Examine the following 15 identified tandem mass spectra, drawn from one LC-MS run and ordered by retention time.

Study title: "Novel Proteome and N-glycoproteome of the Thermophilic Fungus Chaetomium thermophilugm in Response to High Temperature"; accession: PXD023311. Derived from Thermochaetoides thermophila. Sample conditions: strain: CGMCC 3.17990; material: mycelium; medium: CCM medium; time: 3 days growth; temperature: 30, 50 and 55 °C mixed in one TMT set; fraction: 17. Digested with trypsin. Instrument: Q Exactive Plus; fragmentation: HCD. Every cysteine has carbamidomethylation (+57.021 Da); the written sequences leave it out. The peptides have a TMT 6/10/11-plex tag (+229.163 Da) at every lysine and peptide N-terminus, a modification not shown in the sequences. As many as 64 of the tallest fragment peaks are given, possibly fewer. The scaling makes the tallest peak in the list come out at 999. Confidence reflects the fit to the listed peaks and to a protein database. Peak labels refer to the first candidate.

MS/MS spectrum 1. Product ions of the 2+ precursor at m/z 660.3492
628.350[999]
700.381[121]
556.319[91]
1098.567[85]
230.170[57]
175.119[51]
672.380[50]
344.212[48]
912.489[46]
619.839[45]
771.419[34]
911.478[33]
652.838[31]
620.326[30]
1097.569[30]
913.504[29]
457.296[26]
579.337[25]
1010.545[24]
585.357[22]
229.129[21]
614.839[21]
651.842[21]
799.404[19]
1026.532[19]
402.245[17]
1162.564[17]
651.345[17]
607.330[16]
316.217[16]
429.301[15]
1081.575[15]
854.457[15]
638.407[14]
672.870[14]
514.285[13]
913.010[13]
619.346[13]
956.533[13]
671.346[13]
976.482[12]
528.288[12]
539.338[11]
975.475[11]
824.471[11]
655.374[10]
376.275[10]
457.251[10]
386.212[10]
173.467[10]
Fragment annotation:
y1 175.119
y4 402.245
y9 976.482
b1 344.212
b2 457.296
b3 585.357
b4 700.381
b5 771.419
b7 975.475
y2-NH3 229.129
y6-CH4SO 556.319
y7-CH4SO 671.346
y8-CH4SO 799.404
y9-CH4SO 912.489
b6-CH4SO 854.457
b7-CH4SO 911.478
b8-CH4SO 1010.545
b9-CH4SO 1081.575
a1 316.217
a2 429.301
precursor-CH4SO^2 628.350
precursor-H2O^2 651.345
precursor-NH3^2 651.842
tag ion 230.170
What it could be:
* NLQDAM[Oxidation]GVAR (confident, 99%)
Taxon: Chaetomium thermophilum

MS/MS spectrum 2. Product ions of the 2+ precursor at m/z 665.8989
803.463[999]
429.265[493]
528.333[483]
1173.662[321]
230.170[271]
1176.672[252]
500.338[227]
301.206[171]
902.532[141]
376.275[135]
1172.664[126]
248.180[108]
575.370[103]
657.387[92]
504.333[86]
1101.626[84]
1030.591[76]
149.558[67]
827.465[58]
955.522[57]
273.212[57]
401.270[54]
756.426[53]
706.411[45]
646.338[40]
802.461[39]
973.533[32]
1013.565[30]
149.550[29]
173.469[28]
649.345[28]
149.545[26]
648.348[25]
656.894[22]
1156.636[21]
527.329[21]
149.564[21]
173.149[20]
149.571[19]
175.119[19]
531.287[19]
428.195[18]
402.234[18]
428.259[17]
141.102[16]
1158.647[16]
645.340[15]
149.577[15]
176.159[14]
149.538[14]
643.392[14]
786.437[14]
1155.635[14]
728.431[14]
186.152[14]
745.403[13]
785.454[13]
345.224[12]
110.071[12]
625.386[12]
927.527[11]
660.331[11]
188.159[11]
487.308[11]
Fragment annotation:
y1 376.275
y2 504.333
y3 575.370
y4 706.411
y5 803.463
y5^2 402.234
y6 902.532
y7 1030.591
b1 301.206
b2 429.265
b3 528.333
b4 625.386
b5 756.426
b6 827.465
b7 955.522
y2-NH3 487.308
y5-NH3 786.437
y7-NH3 1013.565
a1 273.212
a2 401.270
a3 500.338
a5 728.431
a7 927.527
precursor-H2O^2 656.894
precursor-NH3^2 657.387
internal PMAQ 428.195
tag ion 230.170
What it could be:
* AQVPMAQK (confident, 99%)
Taxon: Chaetomium thermophilum

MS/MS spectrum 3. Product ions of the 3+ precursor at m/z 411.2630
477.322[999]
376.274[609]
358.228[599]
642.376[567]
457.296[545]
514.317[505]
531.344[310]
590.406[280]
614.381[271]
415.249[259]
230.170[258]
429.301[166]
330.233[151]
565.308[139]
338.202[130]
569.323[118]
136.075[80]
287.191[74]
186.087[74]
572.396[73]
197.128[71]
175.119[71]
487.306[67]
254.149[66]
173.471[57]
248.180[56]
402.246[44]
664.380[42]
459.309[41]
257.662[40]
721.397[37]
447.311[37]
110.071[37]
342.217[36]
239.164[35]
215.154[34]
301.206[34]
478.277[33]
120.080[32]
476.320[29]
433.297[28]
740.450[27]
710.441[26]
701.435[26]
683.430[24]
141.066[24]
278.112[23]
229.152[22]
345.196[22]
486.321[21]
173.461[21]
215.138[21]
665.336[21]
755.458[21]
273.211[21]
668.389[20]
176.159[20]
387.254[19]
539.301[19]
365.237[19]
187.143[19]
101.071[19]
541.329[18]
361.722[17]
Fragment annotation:
y1 376.274
y2 477.322
y2^2 239.164
y3 590.406
b1 287.191
b2 358.228
b3 457.296
b4 514.317
b5 642.376
b6 755.458
y2-H2O 459.309
y3-H2O 572.396
y4-NH3 701.435
a2 330.233
a3 429.301
a4 486.321
a5 614.381
internal GQ 186.087
internal LT-CO 187.143
internal LT-H2O 197.128
internal LT 215.138
Imm-Q 101.071
tag ion 230.170
What it could be:
* GAVGQLTK (confident, 99%)
Taxon: Chaetomium thermophilum

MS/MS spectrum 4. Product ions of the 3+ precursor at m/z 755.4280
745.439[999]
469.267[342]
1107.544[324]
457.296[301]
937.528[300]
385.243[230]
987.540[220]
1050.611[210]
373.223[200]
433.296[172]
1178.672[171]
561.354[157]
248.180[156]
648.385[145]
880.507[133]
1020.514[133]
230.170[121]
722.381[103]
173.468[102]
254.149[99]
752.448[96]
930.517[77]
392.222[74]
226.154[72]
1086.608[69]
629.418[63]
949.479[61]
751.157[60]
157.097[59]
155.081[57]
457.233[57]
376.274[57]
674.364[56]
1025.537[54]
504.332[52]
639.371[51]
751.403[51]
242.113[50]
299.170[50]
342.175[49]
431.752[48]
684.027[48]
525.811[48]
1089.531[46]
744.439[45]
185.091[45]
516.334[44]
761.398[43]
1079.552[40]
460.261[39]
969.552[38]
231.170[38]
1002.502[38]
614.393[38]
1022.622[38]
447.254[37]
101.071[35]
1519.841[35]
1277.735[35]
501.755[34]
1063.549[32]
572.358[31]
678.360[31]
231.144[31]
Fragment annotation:
y1 376.274
y2 433.296
y3 504.332
y4 561.354
y5 648.385
y6 745.439
y6^2 373.223
y8 930.517
y9 987.540
y10 1086.608
b2 457.296
b5 752.448
b6 880.507
b7 937.528
b8 1050.611
b9 1178.672
b10 1277.735
b13 1519.841
a8 1022.622
internal VG 157.097
internal PS 185.091
internal PSG 242.113
internal QGL 299.170
internal QVGG 342.175
Imm-Q 101.071
tag ion 230.170
What it could be:
* VQPPTQGLQVGGQPSGAGK (confident, 99%)
Taxon: Chaetomium thermophilum

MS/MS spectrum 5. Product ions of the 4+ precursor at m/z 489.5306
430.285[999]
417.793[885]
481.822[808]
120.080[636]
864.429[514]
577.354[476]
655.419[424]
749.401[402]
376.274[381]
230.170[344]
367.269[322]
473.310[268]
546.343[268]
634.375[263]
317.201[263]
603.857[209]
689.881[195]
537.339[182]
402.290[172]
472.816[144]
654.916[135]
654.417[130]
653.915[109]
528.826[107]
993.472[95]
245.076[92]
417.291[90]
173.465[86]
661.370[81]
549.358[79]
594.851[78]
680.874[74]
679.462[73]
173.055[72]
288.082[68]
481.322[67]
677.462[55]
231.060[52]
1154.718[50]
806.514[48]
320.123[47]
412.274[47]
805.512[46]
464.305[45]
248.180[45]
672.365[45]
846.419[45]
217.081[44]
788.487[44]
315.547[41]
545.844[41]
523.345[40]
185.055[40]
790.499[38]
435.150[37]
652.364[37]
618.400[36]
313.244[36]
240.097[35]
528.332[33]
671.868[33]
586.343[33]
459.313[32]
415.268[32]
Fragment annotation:
y1 376.274
y2^2 367.269
y3^2 417.793
y4^2 481.822
y5^2 546.343
y6^2 603.857
y7^2 661.370
y8^2 689.881
b1 317.201
b2 430.285
b3 577.354
b4 634.375
b5 749.401
b6 864.429
b7 993.472
y4-H2O^2 472.816
y4-NH3^2 473.310
y5-H2O^2 537.339
y6-H2O^2 594.851
y7-H2O^2 652.364
y8-H2O^2 680.874
b2-H2O 412.274
b6-H2O 846.419
a2 402.290
a3 549.358
internal GD 173.055
internal DE-CO 217.081
internal DD 231.060
internal DE 245.076
internal GDD 288.082
internal FGD 320.123
internal FGDD 435.150
internal TK 459.313
Imm-F 120.080
tag ion 230.170
What it could be:
* SIFGDDEQTKK (confident, 99%)
Taxon: Chaetomium thermophilum

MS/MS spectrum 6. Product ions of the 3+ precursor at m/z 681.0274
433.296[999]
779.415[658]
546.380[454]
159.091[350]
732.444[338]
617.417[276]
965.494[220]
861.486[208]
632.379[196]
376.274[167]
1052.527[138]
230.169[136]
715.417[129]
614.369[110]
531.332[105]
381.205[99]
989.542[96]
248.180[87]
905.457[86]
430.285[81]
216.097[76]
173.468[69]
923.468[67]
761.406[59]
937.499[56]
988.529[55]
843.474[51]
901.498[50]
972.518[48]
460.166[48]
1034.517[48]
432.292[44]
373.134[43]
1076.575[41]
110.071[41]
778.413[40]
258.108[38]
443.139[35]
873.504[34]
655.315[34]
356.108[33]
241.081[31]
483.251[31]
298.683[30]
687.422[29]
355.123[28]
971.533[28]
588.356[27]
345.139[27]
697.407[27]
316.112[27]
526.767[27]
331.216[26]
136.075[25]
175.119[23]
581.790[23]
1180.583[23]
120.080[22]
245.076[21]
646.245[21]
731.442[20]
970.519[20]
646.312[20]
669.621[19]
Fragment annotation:
y1 376.274
y2 433.296
y3 546.380
y4 617.417
y5 732.444
y6 861.486
y7 989.542
y8 1076.575
b1 331.216
b2 430.285
b3 531.332
b4 632.379
b5 779.415
b6 965.494
b7 1052.527
b8 1180.583
y5-NH3 715.417
y6-H2O 843.474
y7-H2O 971.533
y7-NH3 972.518
b4-H2O 614.369
b5-H2O 761.406
b6-CH4SO 901.498
b7-CH4SO 988.529
b7-H2O 1034.517
a6 937.499
internal SQ 216.097
internal ED 245.076
internal QE 258.108
internal EDA 316.112
internal SQE 345.139
internal QED-H2O 355.123
internal QED 373.134
internal SQED 460.166
Imm-W 159.091
tag ion 230.169
What it could be:
* TVTTM[Oxidation]WSQEDALGK (confident, 99%)
Taxon: Chaetomium thermophilum

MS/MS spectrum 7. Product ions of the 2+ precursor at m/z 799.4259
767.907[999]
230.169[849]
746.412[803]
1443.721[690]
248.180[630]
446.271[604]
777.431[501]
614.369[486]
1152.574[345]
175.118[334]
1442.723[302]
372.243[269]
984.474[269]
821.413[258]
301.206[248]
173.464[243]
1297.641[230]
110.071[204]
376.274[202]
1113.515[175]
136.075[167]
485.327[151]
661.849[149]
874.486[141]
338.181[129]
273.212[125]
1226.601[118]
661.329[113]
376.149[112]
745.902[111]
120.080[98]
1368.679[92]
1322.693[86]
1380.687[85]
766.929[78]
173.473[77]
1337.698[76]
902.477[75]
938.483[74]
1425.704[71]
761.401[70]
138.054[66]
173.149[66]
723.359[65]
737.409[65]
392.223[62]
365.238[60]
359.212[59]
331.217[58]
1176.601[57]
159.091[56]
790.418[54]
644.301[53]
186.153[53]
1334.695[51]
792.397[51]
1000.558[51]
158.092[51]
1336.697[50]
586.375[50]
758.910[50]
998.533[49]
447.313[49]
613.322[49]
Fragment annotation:
y1 175.118
y4 446.271
y7 821.413
y8 984.474
y9 1113.515
y10 1226.601
y11 1297.641
b1 301.206
b2 372.243
b3 485.327
b4 614.369
b5 777.431
b6 874.486
b8 1152.574
y1-NH3 158.092
a1 273.212
a4 586.375
precursor-H2O^2 790.418
internal PYD 376.149
Imm-Y 136.075
tag ion 230.169
What it could be:
* AAIEYPYDISAR (confident, 99%)
Taxon: Chaetomium thermophilum

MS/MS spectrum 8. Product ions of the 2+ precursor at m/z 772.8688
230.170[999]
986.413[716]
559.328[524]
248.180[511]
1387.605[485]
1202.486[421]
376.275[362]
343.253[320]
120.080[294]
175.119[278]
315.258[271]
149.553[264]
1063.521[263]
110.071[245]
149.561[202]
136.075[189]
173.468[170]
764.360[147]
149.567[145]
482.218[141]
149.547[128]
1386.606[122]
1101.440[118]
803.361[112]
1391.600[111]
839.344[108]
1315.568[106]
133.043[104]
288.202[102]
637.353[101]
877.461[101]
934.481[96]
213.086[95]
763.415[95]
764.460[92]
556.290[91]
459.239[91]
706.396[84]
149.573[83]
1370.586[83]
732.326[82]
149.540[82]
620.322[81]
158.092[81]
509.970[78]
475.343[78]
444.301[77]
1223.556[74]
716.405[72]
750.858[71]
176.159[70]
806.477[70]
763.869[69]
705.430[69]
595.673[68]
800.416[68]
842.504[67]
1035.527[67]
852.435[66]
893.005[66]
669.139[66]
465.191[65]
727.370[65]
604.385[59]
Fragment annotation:
y1 175.119
y3 482.218
y7 839.344
y8 986.413
y9 1101.440
y10 1202.486
b1 343.253
b2 444.301
b3 559.328
b4 706.396
b5 763.415
b6 877.461
b7 934.481
b8 1063.521
b9 1223.556
y1-NH3 158.092
y3-NH3 465.191
a1 315.258
a8 1035.527
precursor-H2O^2 763.869
precursor-NH3^2 764.360
Imm-F 120.080
Imm-C(cam) 133.043
tag ion 230.170
What it could be:
* ITDFGNGECFR (confident, 99%)
Taxon: Chaetomium thermophilum

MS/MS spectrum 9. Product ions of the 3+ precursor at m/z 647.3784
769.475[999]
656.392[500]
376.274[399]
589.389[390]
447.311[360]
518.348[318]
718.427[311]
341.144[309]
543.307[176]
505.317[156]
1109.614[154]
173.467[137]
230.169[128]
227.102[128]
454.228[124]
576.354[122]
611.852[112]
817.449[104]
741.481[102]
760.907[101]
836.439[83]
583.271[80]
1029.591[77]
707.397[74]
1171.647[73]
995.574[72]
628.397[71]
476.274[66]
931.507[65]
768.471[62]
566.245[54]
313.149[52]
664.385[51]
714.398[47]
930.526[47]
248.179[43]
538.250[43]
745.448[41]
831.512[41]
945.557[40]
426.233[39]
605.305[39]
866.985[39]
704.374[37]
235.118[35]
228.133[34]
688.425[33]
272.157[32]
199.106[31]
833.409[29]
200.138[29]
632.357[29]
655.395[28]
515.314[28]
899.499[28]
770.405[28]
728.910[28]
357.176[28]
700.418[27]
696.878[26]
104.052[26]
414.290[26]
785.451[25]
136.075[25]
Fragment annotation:
y1 376.274
y2 447.311
y3 518.348
y4 589.389
y5 718.427
y6 831.512
y7 945.557
y9 1171.647
b3 543.307
b4 656.392
b5 769.475
b7 995.574
b8 1109.614
y5-H2O 700.418
a3 515.314
a4 628.397
a5 741.481
internal PE-CO 199.106
internal NL-CO 200.138
internal PE 227.102
internal NL 228.133
internal PEN 341.144
internal ENL 357.176
internal LPEN 454.228
internal PENLE 583.271
tag ion 230.169
What it could be:
* QGQLLPENLEAAAK (confident, 99%)
Taxon: Chaetomium thermophilum

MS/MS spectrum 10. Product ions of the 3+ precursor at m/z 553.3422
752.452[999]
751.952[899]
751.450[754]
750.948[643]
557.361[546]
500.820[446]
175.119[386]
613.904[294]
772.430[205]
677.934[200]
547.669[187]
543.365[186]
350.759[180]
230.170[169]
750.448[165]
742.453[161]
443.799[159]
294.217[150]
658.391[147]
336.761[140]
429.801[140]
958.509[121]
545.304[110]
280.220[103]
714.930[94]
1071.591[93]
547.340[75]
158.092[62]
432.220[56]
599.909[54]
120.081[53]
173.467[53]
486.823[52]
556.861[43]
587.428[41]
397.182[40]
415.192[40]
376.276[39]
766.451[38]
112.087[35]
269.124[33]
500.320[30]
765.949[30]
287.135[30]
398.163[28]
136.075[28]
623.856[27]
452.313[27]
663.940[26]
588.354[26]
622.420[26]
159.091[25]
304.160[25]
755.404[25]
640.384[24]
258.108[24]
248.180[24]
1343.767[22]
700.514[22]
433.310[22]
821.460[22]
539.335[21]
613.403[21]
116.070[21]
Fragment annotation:
y1 175.119
y2 304.160
y3 432.220
y4 545.304
y5 658.391
y6 772.430
y7 958.509
y8 1071.591
b1 587.428
b1^2 294.217
b2 700.514
b2^2 350.759
b3^2 443.799
b4^2 500.820
b5^2 557.361
b6^2 613.904
b7^2 677.934
b8^2 742.453
y1-NH3 158.092
y2-NH3 287.135
y3-NH3 415.192
y6-NH3 755.404
precursor-H2O^3 547.340
precursor-NH3^3 547.669
internal QE 258.108
Imm-R-NH3 112.087
Imm-W 159.091
tag ion 230.170
What it could be:
* KLWNLIQER (confident, 99%)
Taxon: Chaetomium thermophilum

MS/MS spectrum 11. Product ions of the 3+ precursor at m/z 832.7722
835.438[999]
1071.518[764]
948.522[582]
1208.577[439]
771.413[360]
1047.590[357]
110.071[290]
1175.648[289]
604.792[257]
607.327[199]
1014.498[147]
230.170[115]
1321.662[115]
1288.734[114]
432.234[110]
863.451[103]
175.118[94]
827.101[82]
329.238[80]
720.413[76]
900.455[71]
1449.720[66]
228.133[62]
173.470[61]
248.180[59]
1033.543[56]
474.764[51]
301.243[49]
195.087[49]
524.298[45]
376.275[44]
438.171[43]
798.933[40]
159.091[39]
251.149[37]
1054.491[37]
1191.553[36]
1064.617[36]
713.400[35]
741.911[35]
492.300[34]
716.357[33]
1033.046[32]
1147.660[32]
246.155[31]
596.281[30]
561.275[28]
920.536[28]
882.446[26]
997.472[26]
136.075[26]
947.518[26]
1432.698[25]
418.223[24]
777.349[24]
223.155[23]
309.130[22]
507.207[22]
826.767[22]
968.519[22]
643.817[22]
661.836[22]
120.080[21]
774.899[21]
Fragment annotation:
y1 175.118
y2 246.155
y3 432.234
y4 561.275
y6 771.413
y7 900.455
y8 1014.498
y9 1071.518
y10 1208.577
y10^2 604.792
y11 1321.662
y12 1449.720
y13^2 774.899
b1 329.238
b2 492.300
b3 607.327
b4 720.413
b5 835.438
b6 948.522
b7 1047.590
b8 1175.648
b9 1288.734
b10^2 713.400
b11^2 741.911
b12^2 798.933
b13^2 863.451
b15^2 968.519
b16^2 1033.046
y7-H2O 882.446
y8-NH3 997.472
y9-NH3 1054.491
y10-NH3 1191.553
y10-NH3^2 596.281
y12-NH3 1432.698
y12-H2O^2 716.357
a1 301.243
a8 1147.660
precursor-H2O^3 826.767
precursor-NH3^3 827.101
internal HG 195.087
internal LH-CO 223.155
internal VQ 228.133
internal LH 251.149
internal HGN 309.130
internal HGNE 438.171
internal YDLD 507.207
Imm-H 110.071
Imm-Y 136.075
Imm-W 159.091
tag ion 230.170
b16^2 iso1 1033.543
What it could be:
* VYDLDIVQLHGNEPLEWAR (confident, 99%)
Taxon: Chaetomium thermophilum

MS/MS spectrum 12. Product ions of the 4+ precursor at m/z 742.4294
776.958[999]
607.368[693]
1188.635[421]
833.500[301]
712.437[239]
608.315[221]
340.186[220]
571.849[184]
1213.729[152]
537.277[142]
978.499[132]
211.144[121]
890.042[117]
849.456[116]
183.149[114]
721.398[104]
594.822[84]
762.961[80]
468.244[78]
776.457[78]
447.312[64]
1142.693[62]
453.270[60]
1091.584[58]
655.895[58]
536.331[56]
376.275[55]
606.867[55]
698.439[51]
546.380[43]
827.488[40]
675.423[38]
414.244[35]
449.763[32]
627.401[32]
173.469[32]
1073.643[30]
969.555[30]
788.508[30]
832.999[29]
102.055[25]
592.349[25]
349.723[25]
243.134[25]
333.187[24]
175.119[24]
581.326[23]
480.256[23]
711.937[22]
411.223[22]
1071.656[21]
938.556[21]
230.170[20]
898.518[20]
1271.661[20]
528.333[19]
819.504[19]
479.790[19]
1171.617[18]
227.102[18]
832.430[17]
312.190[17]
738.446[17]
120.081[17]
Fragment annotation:
y1 175.119
y3 333.187
y4 480.256
y5 537.277
y6 608.315
y7 721.398
y8 849.456
y9 978.499
y10 1091.584
y11 1188.635
y11^2 594.822
b4^2 479.790
b5 1071.656
b5^2 536.331
b6 1142.693
b6^2 571.849
b7 1213.729
b7^2 607.368
b8^2 655.895
b9^2 712.437
b10^2 776.958
b11^2 833.500
b12^2 890.042
y8-NH3 832.430
y11-NH3 1171.617
internal PL-CO 183.149
internal PL 211.144
internal LE 243.134
internal PLE 340.186
internal APLE 411.223
internal PLEI 453.270
internal PLEQ 468.244
internal PLEQI 581.326
Imm-E 102.055
Imm-F 120.081
tag ion 230.170
What it could be:
* KEQNLAAPLEILPLEQIAGFASR (confident, 99%)
Taxon: Chaetomium thermophilum

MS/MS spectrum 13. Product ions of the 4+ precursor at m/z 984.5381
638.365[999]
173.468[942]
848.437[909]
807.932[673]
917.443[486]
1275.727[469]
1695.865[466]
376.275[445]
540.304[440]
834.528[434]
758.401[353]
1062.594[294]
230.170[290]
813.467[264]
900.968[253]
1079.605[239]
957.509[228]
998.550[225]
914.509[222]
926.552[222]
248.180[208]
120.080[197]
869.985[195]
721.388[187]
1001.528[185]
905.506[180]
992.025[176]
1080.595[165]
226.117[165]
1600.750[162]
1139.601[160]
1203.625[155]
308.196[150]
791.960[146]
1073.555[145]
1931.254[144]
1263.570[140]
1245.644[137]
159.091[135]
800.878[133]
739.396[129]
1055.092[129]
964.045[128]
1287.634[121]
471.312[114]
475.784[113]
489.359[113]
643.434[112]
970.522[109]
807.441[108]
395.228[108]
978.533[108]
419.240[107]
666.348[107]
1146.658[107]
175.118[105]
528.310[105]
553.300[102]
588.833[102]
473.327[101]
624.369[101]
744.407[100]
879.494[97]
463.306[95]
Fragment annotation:
y1 175.118
y8 917.443
y11 1287.634
y15 1695.865
y15^2 848.437
b6^2 419.240
b7^2 475.784
b8 1079.605
b8^2 540.304
b9^2 588.833
b10 1275.727
b10^2 638.365
b13^2 791.960
b16^2 914.509
b17^2 964.045
b15-H2O^2 869.985
b16-H2O^2 905.506
b18-H2O^2 998.550
b19-H2O^2 1055.092
internal PPL 308.196
internal PPLS 395.228
internal PPLSSA 553.300
internal PPLTEQ 666.348
tag ion 230.170
What it could be:
* AATLHNLEPVPPLSSAVSLLPPLTEQIPNELMSAR (fairly confident, 90%)
Taxon: Chaetomium thermophilum

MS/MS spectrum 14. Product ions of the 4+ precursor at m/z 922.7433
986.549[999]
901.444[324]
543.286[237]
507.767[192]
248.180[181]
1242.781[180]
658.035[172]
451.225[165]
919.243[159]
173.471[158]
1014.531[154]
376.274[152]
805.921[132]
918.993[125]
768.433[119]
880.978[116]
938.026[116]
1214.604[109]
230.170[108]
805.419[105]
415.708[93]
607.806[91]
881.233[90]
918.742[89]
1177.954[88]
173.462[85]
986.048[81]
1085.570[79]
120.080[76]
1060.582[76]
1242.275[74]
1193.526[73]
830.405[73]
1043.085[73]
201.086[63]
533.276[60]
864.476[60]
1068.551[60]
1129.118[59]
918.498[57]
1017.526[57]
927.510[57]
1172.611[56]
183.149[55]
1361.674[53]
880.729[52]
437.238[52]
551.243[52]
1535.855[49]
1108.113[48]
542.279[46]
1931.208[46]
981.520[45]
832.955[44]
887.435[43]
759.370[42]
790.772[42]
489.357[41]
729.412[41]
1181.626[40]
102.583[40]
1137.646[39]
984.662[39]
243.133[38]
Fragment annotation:
y1 376.274
y9 1535.855
y9^2 768.433
y10^2 832.955
y12^2 938.026
y13^2 986.549
y13^3 658.035
y14^2 1043.085
b3 533.276
b5 759.370
b6 830.405
b7 901.444
b8 1014.531
b9 1085.570
b10 1214.604
b11 1361.674
y11-NH3^2 880.978
precursor-NH3^4 918.498
internal EA 201.086
internal IE 243.133
internal EIPP 437.238
Imm-F 120.080
tag ion 230.170
precursor-NH3^4 iso1 918.742
precursor-NH3^4 iso2 918.993
precursor-NH3^4 iso3 919.243
What it could be:
* TSDPEAAIAEFIEIPPLEPEKGEWGFK (confident, 99%)
Taxon: Chaetomium thermophilum

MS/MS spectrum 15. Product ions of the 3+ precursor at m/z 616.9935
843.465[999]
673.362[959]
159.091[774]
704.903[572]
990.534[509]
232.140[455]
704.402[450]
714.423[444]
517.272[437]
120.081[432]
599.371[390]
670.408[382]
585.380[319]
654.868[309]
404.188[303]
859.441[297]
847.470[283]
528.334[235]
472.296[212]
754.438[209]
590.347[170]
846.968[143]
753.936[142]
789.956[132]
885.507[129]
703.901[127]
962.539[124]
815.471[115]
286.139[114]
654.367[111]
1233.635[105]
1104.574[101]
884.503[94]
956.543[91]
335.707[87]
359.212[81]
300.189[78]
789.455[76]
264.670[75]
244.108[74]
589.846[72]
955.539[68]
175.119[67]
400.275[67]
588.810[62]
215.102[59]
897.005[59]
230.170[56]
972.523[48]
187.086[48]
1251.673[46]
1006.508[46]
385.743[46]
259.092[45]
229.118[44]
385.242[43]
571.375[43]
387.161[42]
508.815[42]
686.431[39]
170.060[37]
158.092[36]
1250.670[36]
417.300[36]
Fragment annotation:
y1 175.119
y2 232.140
y4 404.188
y5 517.272
y7 673.362
y8 859.441
y9 1006.508
b1 359.212
b2 472.296
b3 585.380
b4 714.423
b5 843.465
b6 990.534
b8 1233.635
y1-NH3 158.092
y4-NH3 387.161
b6-H2O 972.523
a4 686.431
a5 815.471
a6 962.539
internal WG 244.108
internal EE 259.092
internal IGD 286.139
Imm-F 120.081
Imm-W 159.091
tag ion 230.170
What it could be:
* ELIEEFWGVIGDGR (confident, 99%)
Taxon: Chaetomium thermophilum